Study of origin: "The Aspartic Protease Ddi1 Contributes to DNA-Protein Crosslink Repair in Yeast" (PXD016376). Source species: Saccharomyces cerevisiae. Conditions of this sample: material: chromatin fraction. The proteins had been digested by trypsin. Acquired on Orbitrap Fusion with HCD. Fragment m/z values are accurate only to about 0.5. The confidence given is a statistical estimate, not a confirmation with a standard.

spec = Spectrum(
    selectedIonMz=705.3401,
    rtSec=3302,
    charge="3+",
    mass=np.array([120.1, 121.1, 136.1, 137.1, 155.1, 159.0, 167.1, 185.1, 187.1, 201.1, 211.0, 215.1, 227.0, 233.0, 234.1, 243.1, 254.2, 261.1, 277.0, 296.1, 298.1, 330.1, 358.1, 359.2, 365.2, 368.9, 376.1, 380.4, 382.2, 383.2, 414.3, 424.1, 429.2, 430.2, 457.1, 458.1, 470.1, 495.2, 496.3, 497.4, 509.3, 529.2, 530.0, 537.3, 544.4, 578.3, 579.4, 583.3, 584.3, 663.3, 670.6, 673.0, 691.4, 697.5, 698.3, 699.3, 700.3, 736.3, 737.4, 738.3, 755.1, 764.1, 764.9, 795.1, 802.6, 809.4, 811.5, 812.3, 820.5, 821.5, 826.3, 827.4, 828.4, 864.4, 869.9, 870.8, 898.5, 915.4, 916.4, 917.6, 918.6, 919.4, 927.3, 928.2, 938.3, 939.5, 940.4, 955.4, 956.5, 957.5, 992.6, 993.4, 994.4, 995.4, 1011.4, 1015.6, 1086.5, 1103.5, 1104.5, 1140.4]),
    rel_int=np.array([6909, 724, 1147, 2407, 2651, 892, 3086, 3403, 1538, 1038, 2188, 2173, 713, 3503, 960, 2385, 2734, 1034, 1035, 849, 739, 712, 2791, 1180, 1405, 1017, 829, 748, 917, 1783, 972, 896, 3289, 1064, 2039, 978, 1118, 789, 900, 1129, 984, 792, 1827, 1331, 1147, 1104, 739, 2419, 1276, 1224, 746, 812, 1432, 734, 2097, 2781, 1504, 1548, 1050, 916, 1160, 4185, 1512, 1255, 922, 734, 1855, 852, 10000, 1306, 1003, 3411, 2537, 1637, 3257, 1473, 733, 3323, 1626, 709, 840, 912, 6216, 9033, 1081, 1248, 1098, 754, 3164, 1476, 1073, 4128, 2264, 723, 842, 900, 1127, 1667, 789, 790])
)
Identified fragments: y_1 +K(+8.01) = 155.1, y_2 +V = 254.2, y_3 +E = 383.2, y_4 +L = 496.3, y_5 +S = 583.3, y_6 +D = 698.3, y_7 +E = 827.4, y_7²⁺ = 414.3, y_8 +E = 956.5, y_9 +F = 1103.5, y_12²⁺ +R(+10.01)QE = 764.1, y_13²⁺ +L = 820.5, y_14²⁺ +V = 869.9, y_15²⁺ +D = 927.3, y_16²⁺ +M = 993.4, b_2 +EM = 261.1, b_3 +D = 376.1, y_1-H2O = 137.1, y_7-H2O = 809.4, y_8-NH3 = 939.5, b_2-H2O = 243.1, b_6-H2O = 736.3, b_7-H2O = 864.4, a_2 = 233.0, F immonium = 120.1, y_8 13C = 957.5, y_9 13C = 1104.5
Proposed sequence: EMDVLR(+10.01)QEFEEDSLEVK(+8.01) (almost certain, 99%)
Molecular formula: C77[13C]12H142N16[15N]6O34S
Theoretical neutral mass: 2113.0004 Da
Mass error: -0.9 ppm
Backbone bonds with an ion: 14 of 16
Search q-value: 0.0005
Taxon: Saccharomyces cerevisiae
Stretches of unproven order: R6-E8